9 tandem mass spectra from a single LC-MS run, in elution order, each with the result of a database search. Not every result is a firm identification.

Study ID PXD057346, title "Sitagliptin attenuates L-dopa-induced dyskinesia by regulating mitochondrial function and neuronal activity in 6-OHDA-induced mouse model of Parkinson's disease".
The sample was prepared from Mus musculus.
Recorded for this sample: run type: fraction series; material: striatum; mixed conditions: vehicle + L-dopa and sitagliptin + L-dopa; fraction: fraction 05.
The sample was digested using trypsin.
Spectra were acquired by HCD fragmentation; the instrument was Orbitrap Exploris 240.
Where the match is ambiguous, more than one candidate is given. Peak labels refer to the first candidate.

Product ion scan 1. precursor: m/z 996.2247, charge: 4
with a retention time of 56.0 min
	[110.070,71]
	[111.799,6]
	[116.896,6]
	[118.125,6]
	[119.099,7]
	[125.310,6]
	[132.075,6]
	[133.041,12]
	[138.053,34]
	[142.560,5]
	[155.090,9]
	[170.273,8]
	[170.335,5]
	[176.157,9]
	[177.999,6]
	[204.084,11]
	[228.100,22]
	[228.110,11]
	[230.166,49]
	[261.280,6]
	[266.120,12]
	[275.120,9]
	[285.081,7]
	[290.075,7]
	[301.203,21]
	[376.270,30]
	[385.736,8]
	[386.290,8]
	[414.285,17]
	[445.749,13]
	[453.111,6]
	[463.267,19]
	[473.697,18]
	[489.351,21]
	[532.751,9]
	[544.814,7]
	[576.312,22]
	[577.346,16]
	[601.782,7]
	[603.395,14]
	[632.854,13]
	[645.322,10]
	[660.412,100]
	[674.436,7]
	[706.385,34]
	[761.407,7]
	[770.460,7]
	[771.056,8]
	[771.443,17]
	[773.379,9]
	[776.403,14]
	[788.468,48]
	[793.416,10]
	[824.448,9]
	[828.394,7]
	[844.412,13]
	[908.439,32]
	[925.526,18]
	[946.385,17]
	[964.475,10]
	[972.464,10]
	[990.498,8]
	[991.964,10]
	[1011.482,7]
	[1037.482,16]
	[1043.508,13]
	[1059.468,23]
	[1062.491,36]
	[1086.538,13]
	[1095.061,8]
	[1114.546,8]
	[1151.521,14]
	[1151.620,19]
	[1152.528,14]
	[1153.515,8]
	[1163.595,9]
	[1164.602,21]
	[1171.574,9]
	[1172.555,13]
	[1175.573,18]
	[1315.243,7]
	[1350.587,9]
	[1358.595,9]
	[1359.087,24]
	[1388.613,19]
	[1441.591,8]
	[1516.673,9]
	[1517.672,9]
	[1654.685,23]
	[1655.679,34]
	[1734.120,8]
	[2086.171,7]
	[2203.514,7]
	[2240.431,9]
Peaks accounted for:
  110.070 immonium H
  133.041 immonium C(cam)
  230.166 cleaved tag
  266.120 int(HQ)
  290.075 int(C[+57.0215]E)
  301.203 b1
  376.270 y1
  386.290 a2
  414.285 b2
  463.267 y6++
  489.351 y2
  576.312 y8++
  577.346 b3
  603.395 y3
  632.854 y9++
  660.412 y4
  706.385 b4
  771.443 y5-NH3
  788.468 y5
  793.416 b5
  908.439 b6
  925.526 y6
  1037.482 b7
  1151.521 b8
  1151.620 y8
  1152.528 b8 iso1
  1163.595 y17++
  1358.595 b20++
  1359.087 b20++ iso1
  1654.685 b12
  1655.679 b12 iso1
Best hit: [+229.1629]-ALYESDENC[+57.0215]EVDPSK[+229.1629]C[+57.0215]SSADLPEHQGNLK[+229.1629] at M+2
Confidence in the match: confident
Elemental formula: C159[13C]12H270N41[15N]3O60S2
Monoisotopic mass: 3978.9184 Da
Cleavages seen: 17 of 28
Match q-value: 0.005
From protein: Disabled homolog 2-interacting protein (Dab2ip, Q3UHC7)
Neutral mass: 3980.870 Da (M+2 peak)
Residues whose order the peaks leave open: C9-D12, P13-D20, P22-E23

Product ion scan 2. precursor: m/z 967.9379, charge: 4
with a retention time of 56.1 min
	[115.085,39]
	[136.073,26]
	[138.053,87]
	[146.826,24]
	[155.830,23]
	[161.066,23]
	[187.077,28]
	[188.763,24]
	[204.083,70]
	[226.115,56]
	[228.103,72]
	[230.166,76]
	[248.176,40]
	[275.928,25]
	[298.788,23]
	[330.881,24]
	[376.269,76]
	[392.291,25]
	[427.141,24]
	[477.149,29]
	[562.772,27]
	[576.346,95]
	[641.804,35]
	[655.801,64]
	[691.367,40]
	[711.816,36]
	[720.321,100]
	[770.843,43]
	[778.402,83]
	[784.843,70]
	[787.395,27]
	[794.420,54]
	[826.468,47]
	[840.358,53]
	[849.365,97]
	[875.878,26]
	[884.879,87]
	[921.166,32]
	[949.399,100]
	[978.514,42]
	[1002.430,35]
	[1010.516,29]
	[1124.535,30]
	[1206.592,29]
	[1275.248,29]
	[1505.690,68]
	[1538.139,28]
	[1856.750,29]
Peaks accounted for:
  226.115 int(QP)
  230.166 cleaved tag
  376.269 y1
  562.772 b8++
  576.346 y3
  655.801 b10++
  691.367 y4
  720.321 b11++
  778.402 y5
  784.843 b12++
  794.420 b5
  840.358 b13-H2O++
  849.365 b13++
  875.878 b14-H2O++
  884.879 b14++
  949.399 b15++
  978.514 y7
  1124.535 b8
  1505.690 y12
Best hit: [+229.1629]-LQGEHSQN[+0.9840]GEEEEAEIQPQPDGEESISDAEK[+229.1629]
Confidence in the match: fairly confident
Elemental formula: C154[13C]8H252N40[15N]2O67
Monoisotopic mass: 3867.7812 Da
Precursor error: -15.2 ppm
Cleavages seen: 14 of 30
From protein: RILP-like protein 1 (Rilpl1, Q9JJC6)
Neutral mass: 3867.722 Da
Residues whose order the peaks leave open: L1-H5, S6-N8, G9-E10, I16-Q19, P20-E24, S25-I26, A29-E30

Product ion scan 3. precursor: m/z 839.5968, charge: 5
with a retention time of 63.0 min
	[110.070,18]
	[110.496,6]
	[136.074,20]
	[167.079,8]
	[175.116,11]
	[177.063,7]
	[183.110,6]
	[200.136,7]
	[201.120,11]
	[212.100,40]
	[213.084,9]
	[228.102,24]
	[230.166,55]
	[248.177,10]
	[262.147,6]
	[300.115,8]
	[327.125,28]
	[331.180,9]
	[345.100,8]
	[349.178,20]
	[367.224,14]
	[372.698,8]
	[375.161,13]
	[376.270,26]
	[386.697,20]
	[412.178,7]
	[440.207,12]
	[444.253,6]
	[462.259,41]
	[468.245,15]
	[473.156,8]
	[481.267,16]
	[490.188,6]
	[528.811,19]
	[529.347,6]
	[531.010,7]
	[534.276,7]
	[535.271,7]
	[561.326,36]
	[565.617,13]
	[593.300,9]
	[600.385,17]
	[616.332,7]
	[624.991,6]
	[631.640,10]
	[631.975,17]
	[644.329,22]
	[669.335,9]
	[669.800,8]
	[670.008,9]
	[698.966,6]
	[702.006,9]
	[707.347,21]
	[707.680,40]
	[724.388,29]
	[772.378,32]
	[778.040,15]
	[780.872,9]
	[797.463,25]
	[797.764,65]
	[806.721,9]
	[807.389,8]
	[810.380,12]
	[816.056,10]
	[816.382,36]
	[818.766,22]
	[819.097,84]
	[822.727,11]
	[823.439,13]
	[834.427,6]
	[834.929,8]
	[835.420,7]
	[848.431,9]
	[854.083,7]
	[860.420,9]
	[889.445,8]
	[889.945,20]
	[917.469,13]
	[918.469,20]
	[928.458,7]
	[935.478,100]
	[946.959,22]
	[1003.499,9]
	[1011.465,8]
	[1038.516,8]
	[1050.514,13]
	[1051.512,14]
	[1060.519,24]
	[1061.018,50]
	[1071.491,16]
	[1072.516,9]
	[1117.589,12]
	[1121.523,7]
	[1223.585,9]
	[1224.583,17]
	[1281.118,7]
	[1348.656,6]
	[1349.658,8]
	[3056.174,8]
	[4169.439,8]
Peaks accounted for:
  110.070 immonium H
  136.074 immonium Y
  175.116 y1
  230.166 cleaved tag
  262.147 y2
  300.115 int(PSD)
  327.125 int(NPD)
  345.100 int(GGDD)
  349.178 y3
  367.224 b1
  375.161 int(PNY)
  386.697 b5++
  440.207 int(DLNP)
  444.253 y4-H2O
  462.259 y4
  468.245 y8++
  481.267 b3
  490.188 int(DPNY)
  561.326 y5
  565.617 b11+++
  593.300 b12+++
  616.332 a4
  631.640 b13+++
  631.975 b13+++ iso1
  644.329 b4
  669.335 b14+++
  707.347 b15+++
  707.680 b15+++ iso1
  724.388 y6
  772.378 b5
  778.040 b17+++
  816.056 b18+++
  889.445 b12++
  917.469 y8-H2O
  935.478 y8
  946.959 b13++
  1003.499 b14++
  1050.514 y9
  1051.512 b15-H2O++
  1060.519 b15++
  1061.018 b15++ iso1
  1071.491 b8
  1223.585 b18++
Best hit: [+229.1629]-HGGYQPSDEHK[+229.1629]T[-18.0106]DLNPDNLQGGDDLDPNYVLSSR
Confidence in the match: leaning
Also possible: [+229.1629]-HGGYQPSDE[-18.0106]HK[+229.1629]TDLNPDNLQGGDDLDPNYVLSSR (doubtful)
The doubt is over which residue is modified.
Neutral mass: 4192.948 Da

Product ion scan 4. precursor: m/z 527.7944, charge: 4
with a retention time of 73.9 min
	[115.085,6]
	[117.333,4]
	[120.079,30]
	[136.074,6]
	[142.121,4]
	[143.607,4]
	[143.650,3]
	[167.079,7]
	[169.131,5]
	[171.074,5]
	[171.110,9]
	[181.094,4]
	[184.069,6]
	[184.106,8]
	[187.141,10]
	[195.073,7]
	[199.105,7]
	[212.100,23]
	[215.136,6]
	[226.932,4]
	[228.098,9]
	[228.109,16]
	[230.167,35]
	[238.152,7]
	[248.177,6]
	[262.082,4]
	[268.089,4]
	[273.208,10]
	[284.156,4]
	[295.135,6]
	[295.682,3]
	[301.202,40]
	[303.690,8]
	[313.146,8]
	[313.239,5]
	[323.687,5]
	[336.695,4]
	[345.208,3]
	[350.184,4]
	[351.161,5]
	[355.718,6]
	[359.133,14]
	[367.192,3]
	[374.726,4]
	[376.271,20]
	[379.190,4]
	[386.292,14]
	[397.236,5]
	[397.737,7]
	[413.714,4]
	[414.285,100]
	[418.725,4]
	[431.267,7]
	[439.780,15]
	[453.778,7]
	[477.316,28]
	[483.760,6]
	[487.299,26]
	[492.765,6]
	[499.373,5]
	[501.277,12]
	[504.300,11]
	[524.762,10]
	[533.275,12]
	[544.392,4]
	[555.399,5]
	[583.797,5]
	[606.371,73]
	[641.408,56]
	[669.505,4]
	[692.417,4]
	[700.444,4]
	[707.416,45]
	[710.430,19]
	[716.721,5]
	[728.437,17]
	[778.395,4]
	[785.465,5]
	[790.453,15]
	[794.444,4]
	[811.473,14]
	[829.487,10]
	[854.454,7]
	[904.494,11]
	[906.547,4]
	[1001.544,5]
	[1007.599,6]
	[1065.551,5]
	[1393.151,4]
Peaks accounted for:
  120.079 immonium F
  171.110 int(TP-CO)
  181.094 int(TP-H2O)
  184.106 int(PN-CO)
  187.141 int(TI-CO)
  199.105 int(TP)
  212.100 int(PN)
  215.136 int(TI)
  230.167 cleaved tag
  262.082 int(NM[+15.9949])
  273.208 a1
  295.135 int(TPN-H2O)
  301.202 b1
  303.690 y3++
  313.146 int(TPN)
  345.208 y4-H2O++
  359.133 int(PNM[+15.9949])
  376.271 y1
  386.292 a2
  414.285 b2
  418.725 y5-H2O++
  499.373 a3
  501.277 y7-CH4SO++
  524.762 y7-NH3++
  533.275 y7++
  583.797 y8++
  606.371 y3
  641.408 b4
  700.444 a5
  707.416 y4
  710.430 b5-H2O
  728.437 b5
  790.453 y5-CH4SO
  811.473 b6-H2O
  829.487 b6
  854.454 y5
  904.494 y14++
  1001.544 y7-CH4SO
  1065.551 y7
Best hit: [+229.1629]-AIINSTITPNM[+15.9949]TFT[-18.0106]K[+229.1629]
Confidence in the match: doubtful
Also possible: [+229.1629]-AIINSTITPNM[+15.9949]T[-18.0106]FTK[+229.1629] (doubtful)
The doubt is over which residue is modified.
Neutral mass: 2107.148 Da

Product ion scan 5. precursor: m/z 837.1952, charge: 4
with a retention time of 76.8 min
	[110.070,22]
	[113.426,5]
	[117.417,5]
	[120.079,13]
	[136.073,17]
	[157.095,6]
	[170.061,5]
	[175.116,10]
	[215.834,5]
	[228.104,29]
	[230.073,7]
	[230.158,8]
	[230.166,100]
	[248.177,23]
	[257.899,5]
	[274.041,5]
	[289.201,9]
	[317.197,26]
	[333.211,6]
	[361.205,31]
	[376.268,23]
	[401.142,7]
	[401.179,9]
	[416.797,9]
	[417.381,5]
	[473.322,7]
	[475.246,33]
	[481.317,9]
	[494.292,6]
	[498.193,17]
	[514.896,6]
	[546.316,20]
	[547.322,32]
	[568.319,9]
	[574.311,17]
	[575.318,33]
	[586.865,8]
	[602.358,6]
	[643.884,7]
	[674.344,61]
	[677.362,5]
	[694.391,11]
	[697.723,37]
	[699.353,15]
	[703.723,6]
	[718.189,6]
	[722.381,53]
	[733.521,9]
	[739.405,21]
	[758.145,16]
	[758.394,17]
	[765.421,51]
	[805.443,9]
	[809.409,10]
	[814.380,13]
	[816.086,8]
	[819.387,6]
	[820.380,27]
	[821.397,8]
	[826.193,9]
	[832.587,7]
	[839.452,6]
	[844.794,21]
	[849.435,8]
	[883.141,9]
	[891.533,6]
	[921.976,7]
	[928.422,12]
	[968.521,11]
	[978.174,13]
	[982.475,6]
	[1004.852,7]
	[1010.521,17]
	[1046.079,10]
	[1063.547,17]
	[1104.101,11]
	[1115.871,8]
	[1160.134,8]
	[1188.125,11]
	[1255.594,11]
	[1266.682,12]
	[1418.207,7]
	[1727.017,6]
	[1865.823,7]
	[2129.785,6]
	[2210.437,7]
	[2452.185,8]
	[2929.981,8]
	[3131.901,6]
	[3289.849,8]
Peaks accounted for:
  136.073 immonium Y
  230.166 cleaved tag
  289.201 a1
  317.197 b1
  376.268 y1
  416.797 y3++
  481.317 y4++
  568.319 b4
  586.865 y6++
  643.884 y7++
  697.723 y14+++
  699.353 b5
  733.521 y2
  758.145 y23++++
  758.394 y23++++ iso1
  814.380 b6
  832.587 y3
  844.794 y18+++
  883.141 y19+++
  928.422 b7
  978.174 y22+++
  1010.521 y23+++
  1046.079 y14++
  1160.134 y16++
  1255.594 b10
  1266.682 y18++
Best hit: [+229.1629]-SPPGMN[+0.9840]NVLDYGLDRVTNPNEVK[+229.1629]K[+229.1629]
Confidence in the match: confident
Elemental formula: C138[13C]12H244N35[15N]3O45S
Monoisotopic mass: 3344.8007 Da
Precursor error: -14.6 ppm
Cleavages seen: 14 of 23
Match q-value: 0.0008
From protein: Regulator of G-protein signaling 9 (Rgs9, O54828)
Neutral mass: 3344.752 Da
Residues whose order the peaks leave open: P3-G4, L9-D10, Y11-T17, P19-N20

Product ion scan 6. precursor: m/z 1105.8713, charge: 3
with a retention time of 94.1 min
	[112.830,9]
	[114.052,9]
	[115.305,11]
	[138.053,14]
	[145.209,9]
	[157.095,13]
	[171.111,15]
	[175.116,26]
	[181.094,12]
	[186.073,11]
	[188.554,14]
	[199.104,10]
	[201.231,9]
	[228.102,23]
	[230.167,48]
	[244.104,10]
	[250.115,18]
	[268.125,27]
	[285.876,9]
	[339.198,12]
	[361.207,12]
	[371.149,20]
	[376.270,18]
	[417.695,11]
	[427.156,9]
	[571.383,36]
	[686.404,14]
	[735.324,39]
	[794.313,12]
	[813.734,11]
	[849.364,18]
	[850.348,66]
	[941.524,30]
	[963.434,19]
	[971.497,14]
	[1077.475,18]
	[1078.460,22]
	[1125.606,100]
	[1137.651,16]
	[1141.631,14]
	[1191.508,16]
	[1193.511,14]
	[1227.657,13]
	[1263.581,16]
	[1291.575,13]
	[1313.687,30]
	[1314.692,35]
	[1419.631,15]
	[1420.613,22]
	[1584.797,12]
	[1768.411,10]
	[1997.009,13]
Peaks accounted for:
  175.116 y1
  230.167 cleaved tag
  371.149 int(PSAD)
  571.383 y5
  686.404 y6
  735.324 b5
  850.348 b6
  941.524 y9
  963.434 b7
  1077.475 b8
  1125.606 y11
  1191.508 b10
  1313.687 y13
  1314.692 y13 iso1
  1419.631 b12
Best hit: [+229.1629]-DTSSN[+0.9840]DINGGVEPTPSTVSTPSPSADLLGLR at M+1
Confidence in the match: fairly confident
Also possible: [+229.1629]-DTSSN[+0.9840]DIN[+0.9840]GGVEPTPSTVSTPSPSADLLGLR (doubtful)
Deamidation and a 13C precursor both add about 1 Da.
Elemental formula: C136[13C]4H229N36[15N]O55
Monoisotopic mass: 3313.6364 Da
Cleavages seen: 12 of 30
From protein: AP-2 complex subunit alpha-1 (Ap2a1, P17426)
Neutral mass: 3314.592 Da (M+1 peak)
Residues whose order the peaks leave open: D1-N5, V11-E12, P13-V18, S19-T20, P21-S22, P23-A25, L27-L30

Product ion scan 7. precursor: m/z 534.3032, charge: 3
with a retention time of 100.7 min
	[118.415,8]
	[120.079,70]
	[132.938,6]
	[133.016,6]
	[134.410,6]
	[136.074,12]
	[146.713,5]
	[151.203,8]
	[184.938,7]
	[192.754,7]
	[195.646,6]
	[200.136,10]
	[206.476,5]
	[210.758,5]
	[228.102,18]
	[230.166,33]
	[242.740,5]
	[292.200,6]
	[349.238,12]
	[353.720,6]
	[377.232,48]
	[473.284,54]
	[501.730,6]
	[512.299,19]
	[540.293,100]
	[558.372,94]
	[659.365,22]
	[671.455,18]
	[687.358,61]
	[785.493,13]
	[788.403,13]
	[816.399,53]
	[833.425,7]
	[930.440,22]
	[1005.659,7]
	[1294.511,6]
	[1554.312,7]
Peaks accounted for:
  120.079 immonium F
  136.074 immonium Y
  230.166 cleaved tag
  349.238 a1
  377.232 b1
  512.299 a2
  540.293 b2
  558.372 y3
  659.365 a3
  671.455 y4
  687.358 b3
  785.493 y5
  788.403 a4
  816.399 b4
  930.440 b5
Best hit: [+229.1629]-FYFENLLS[-18.0106]K[+229.1629]
Confidence in the match: fairly confident
Elemental formula: C73[13C]8H119N13[15N]2O18
Monoisotopic mass: 1599.9067 Da
Precursor error: -11.8 ppm
Cleavages seen: 6 of 8
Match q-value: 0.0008
From protein: Calcium/calmodulin-dependent protein kinase type II subunit gamma (Camk2g, Q923T9)
Neutral mass: 1599.888 Da
Residues whose order the peaks leave open: L7-K9

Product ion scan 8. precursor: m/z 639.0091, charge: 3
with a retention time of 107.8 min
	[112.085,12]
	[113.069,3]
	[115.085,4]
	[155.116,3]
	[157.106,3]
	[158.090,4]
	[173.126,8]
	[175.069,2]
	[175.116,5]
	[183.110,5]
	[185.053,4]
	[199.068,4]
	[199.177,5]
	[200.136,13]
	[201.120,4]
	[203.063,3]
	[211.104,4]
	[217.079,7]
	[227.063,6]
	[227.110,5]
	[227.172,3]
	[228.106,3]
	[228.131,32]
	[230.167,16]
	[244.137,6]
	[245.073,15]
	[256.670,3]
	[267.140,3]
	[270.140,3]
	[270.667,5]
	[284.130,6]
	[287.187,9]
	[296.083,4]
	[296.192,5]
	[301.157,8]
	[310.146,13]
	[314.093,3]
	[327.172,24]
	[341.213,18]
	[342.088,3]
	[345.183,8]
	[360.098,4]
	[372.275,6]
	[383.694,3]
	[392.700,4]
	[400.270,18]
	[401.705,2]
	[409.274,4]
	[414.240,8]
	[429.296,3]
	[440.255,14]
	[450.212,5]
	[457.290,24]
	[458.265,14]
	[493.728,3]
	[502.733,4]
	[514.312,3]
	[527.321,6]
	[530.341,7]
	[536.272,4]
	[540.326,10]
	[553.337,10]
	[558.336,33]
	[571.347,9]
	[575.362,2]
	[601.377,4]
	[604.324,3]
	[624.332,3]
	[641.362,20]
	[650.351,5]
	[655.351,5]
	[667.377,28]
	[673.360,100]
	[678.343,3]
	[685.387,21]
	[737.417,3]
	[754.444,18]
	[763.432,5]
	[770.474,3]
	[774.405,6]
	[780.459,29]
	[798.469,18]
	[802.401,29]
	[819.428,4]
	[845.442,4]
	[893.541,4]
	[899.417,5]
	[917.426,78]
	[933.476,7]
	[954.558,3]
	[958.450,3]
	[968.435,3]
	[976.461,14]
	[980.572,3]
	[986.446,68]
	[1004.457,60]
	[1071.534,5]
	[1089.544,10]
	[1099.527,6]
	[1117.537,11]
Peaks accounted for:
  112.085 immonium R-NH3
  157.106 y1-H2O
  158.090 y1-NH3
  173.126 int(SI-CO)
  175.069 int(DS-CO)
  175.116 y1
  183.110 int(SI-H2O)
  185.053 int(DS-H2O)
  199.068 int(TD-H2O)
  199.177 int(IL-CO)
  200.136 int(LN-CO)
  201.120 int(SI)
  203.063 int(DS)
  217.079 int(TD)
  227.063 int(DE-H2O)
  227.110 y2-NH3
  227.172 int(IL)
  228.131 int(LN)
  230.167 cleaved tag
  244.137 y2
  245.073 int(DE)
  287.187 b1
  327.172 y3-H2O
  341.213 int(ILN)
  342.088 int(DED-H2O)
  345.183 y3
  360.098 int(DED)
  372.275 a2
  400.270 b2
  429.296 a3
  440.255 y4-H2O
  457.290 b3
  458.265 y4
  530.341 a4
  540.326 b4-H2O
  553.337 y5-H2O
  558.336 b4
  571.347 y5
  655.351 b5-H2O
  667.377 y6-H2O
  673.360 b5
  685.387 y6
  774.405 a6
  780.459 y7-H2O
  798.469 y7
  802.401 b6
  893.541 y8-H2O
  899.417 b7-H2O
  917.426 b7
  976.461 a8
  980.572 y9-H2O
  986.446 b8-H2O
  1004.457 b8
  1089.544 a9
  1099.527 b9-H2O
  1117.537 b9
Best hit: [+229.1629]-GLGTDEDSILNLLTS[-18.0106]R
Confidence in the match: fairly confident
Elemental formula: C79[13C]4H140N21[15N]O29
Monoisotopic mass: 1914.0261 Da
Precursor error: -10.8 ppm
Cleavages seen: 15 of 15
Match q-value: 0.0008
From protein: Annexin A5 (Anxa5, P48036)
Neutral mass: 1914.005 Da
Residues whose order the peaks leave open: none

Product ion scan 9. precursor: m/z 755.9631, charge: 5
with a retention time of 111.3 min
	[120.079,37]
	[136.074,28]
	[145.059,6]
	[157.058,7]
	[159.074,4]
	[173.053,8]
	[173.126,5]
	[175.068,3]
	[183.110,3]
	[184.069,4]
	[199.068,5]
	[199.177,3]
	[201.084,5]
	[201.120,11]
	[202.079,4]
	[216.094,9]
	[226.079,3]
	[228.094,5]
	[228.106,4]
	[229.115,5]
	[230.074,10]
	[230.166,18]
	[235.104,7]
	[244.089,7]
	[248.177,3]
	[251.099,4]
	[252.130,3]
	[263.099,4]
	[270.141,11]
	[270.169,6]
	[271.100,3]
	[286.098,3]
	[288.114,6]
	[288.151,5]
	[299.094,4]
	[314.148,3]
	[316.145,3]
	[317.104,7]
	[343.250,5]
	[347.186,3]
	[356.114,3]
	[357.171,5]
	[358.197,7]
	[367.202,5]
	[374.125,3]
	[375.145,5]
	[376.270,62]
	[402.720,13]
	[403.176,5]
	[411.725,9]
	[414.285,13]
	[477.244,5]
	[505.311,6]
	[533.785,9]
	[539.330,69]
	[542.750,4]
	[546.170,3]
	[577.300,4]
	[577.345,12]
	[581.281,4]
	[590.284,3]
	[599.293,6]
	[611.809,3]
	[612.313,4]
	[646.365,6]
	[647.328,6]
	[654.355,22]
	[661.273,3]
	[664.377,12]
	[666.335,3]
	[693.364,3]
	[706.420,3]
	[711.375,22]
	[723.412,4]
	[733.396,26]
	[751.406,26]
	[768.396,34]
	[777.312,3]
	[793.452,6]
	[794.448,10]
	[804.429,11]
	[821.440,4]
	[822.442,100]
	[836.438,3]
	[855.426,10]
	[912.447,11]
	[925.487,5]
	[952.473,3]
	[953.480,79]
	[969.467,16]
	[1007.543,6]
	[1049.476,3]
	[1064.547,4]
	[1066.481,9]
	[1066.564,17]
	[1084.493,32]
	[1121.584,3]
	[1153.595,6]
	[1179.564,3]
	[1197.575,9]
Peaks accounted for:
  120.079 immonium F
  136.074 immonium Y
  145.059 int(GS)
  157.058 int(SS-H2O)
  159.074 int(SA)
  173.053 int(N[+0.9840]G)
  173.126 int(LS-CO)
  175.068 int(SS)
  183.110 int(LS-H2O)
  184.069 int(GGS-H2O)
  201.084 int(AE)
  201.120 int(LS)
  202.079 int(GGS)
  216.094 int(SQ)
  229.115 int(LD)
  230.074 int(N[+0.9840]GG)
  230.166 cleaved tag
  235.104 int(AY)
  251.099 int(YS)
  263.099 int(DF)
  270.141 int(LSS-H2O)
  270.169 y2++
  288.114 int(SAE)
  288.151 int(LSS)
  316.145 int(SLD)
  317.104 int(N[+0.9840]GGS)
  343.250 b1
  347.186 y4-H2O++
  375.145 int(SSAE)
  376.270 y1
  403.176 int(SSLD)
  414.285 b2
  539.330 y2
  542.750 y9++
  577.345 b3
  590.284 y10-H2O++
  599.293 y10++
  646.365 b4-H2O
  654.355 y3
  664.377 b4
  693.364 y4-H2O
  711.375 y4
  723.412 a5
  733.396 b5-H2O
  751.406 b5
  768.396 y5
  794.448 a6
  804.429 b6-H2O
  822.442 b6
  855.426 y6
  912.447 y7
  925.487 a7
  953.480 b7
  969.467 y8
  1066.481 y9-H2O
  1066.564 b8
  1084.493 y9
  1153.595 b9
  1179.564 y10-H2O
  1197.575 y10
Best hit: [+229.1629]-LAYSSAMLSSAESSLDFSQSSSLLN[+0.9840]GGSGGDYK[+229.1629]
Confidence in the match: fairly confident
Elemental formula: C156[13C]8H257N37[15N]2O60S
Monoisotopic mass: 3774.8188 Da
Precursor error: -10.5 ppm
Cleavages seen: 19 of 32
From protein: Neurofilament medium polypeptide (Nefm, P08553)
Neutral mass: 3774.779 Da
Residues whose order the peaks leave open: S10-L23